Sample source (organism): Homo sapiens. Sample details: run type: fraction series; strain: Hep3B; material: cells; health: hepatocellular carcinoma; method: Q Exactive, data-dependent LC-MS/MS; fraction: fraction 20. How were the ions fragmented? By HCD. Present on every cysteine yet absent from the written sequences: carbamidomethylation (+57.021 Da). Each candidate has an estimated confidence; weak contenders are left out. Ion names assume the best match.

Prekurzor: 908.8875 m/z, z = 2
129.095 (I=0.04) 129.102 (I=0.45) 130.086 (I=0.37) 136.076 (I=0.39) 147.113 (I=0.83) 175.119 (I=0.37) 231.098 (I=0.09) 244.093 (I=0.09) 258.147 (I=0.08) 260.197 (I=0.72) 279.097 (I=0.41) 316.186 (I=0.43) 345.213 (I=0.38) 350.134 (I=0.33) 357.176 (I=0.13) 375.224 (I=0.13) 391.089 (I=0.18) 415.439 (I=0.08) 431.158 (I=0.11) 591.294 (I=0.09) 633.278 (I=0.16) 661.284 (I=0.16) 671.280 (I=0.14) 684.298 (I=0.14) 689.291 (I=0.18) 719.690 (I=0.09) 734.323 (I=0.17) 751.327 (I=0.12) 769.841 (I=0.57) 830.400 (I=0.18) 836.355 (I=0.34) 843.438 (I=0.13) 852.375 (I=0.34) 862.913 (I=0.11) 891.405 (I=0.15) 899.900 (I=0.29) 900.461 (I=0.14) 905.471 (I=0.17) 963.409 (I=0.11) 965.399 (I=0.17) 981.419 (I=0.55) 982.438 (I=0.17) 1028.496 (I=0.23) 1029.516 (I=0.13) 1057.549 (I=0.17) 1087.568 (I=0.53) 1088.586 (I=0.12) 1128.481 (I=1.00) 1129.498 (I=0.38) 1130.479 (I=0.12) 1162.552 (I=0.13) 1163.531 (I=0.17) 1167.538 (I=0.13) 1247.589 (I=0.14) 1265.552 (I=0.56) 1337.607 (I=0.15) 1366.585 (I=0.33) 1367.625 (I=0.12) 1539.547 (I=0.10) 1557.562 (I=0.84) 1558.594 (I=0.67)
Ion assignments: 147.113 -> y1 | 260.197 -> y2 | 375.224 -> y3 | 751.327 -> y6 | 852.375 -> y7 | 981.419 -> y8 | 1128.481 -> y9 | 1265.552 -> y10 | 633.278 -> y10^2 | 1366.585 -> y11 | 734.323 -> y12^2 | 769.841 -> y13^2 | 279.097 -> b2 | 350.134 -> b3 | 689.291 -> b6 | 836.355 -> b7 | 965.399 -> b8 | 129.102 -> y1-18 | 130.086 -> y1-17 | 963.409 -> y8-18 | 671.280 -> b6-18 | 231.098 -> internal ET | 391.089 -> internal CN(+0.98)D | 136.076 -> Imm-Y
Hits: {"YDATTHFETTCN(+0.98)DIK": "confident"}
Precursor mass error: -0.9 ppm
Share of listed intensity explained: 53%
Bond coverage: 11 of 14
From protein: Rab GDP dissociation inhibitor alpha (GDI1, P31150)
Taxon: Homo sapiens
Residues whose order the peaks leave open: Y1-D2, T10-N12